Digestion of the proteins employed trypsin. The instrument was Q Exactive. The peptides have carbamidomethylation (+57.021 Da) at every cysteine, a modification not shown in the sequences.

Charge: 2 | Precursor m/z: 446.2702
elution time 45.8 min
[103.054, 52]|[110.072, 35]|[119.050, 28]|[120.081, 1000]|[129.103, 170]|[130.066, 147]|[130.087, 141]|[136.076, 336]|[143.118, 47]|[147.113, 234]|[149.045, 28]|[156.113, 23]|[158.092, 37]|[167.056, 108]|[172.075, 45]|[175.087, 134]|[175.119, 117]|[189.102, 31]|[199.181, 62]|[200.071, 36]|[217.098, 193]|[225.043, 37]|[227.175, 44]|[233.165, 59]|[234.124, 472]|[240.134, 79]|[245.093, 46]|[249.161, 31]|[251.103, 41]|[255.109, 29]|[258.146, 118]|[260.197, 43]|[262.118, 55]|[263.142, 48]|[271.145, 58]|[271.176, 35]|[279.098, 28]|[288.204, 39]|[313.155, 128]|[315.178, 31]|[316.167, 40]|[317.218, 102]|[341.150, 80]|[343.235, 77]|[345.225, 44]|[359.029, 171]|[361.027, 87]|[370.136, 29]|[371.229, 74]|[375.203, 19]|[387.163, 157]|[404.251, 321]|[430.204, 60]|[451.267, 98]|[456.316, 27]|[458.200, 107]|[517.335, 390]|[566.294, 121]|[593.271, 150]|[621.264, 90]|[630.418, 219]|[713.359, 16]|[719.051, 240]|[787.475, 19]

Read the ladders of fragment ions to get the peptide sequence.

Neutral precursor mass: 890.526 Da, from m/z 446.2702 at charge 2+.

y ions, from the C-terminus, starting at water plus a proton (19.018):
y1 147.113: +128.095 = K
y2 260.197: +113.084 = L/I
y3 317.218: +57.021 = G
y4 404.251: +87.033 = S
y5 517.335: +113.084 = L/I
y6 630.418: +113.083 = L/I
How far from the last y ion to MH+? 261.12 = a gap that may be F + N (this step gives no order)

The b series goes from the N-terminus, and its starting value is a proton (1.007):
b2 262.118: +261.111 = a gap that may be F + N (this step gives no order)
b3 375.203: +113.085 = L/I

Putting the steps together: [261.111 Da]LLSGLK. This is not a full sequence. Mass does not tell L from I, so L stands for either.

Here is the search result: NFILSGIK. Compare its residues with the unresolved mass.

Gap 261.111 -> NF (261.111)
Total: 890.523 Da calculated, 890.526 Da from the precursor.

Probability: 99%
Fragment assignments: Imm-F 120.08 | y1-H2O 129.10 | y1-NH3 130.09 | y1 147.11 | internal IL-CO 199.18 | internal IL 227.18 | a2 234.12 | internal LSG-H2O 240.13 | b2-NH3 245.09 | internal LSG 258.15 | y2 260.20 | b2 262.12 | y3 317.22 | internal ILSG 371.23 | b3 375.20 | y4 404.25 | y5 517.34 | y6 630.42
Probable co-eluting peptide: DRDAYFDYLR (3+), giving y1 175.12 | y2 288.20 | b3 387.16 | y3 451.27 | b4 458.20 | y4 566.29 | b5 621.26 | y5 713.36